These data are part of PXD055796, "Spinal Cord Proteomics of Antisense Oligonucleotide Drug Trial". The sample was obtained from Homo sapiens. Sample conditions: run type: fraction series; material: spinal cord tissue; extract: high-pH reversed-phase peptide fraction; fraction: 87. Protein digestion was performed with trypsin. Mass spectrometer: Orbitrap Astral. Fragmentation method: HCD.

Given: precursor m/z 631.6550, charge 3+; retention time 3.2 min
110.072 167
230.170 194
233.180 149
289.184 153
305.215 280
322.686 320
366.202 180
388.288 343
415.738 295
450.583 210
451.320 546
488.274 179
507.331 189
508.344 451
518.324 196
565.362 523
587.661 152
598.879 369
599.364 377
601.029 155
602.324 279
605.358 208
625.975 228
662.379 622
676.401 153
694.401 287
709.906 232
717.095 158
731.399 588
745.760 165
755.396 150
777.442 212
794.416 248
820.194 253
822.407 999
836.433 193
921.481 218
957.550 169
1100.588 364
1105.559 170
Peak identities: y1 +K[TMTpro] 451.320 | y2 +N 565.362 | y3 +E 694.401 | b2 +[TMTpro]-VN 518.324 | b3 +S 605.358 | b4 +G 662.379 | b5 +C[Carbamidomethyl] 822.407 | b6 +V 921.481 | y3-H2O 676.401 | y4-CH4SO 777.442 | a5 794.416 | precursor-NH3(3+) 625.975 | tag ion 305.215
ID: [TMTpro]-VNSGC[Carbamidomethyl]VMM[Oxidation]ENK[TMTpro]
Estimated confidence: 60%
Alternative assignments: [TMTpro]-VNSGC[Carbamidomethyl]VM[Oxidation]MENK[TMTpro] (40%)
Localization is not certain.
Protein: Microtubule-actin cross-linking factor 1, isoforms 1/2/3/4/5 (MACF1, Q9UPN3)
Location: 5112-5122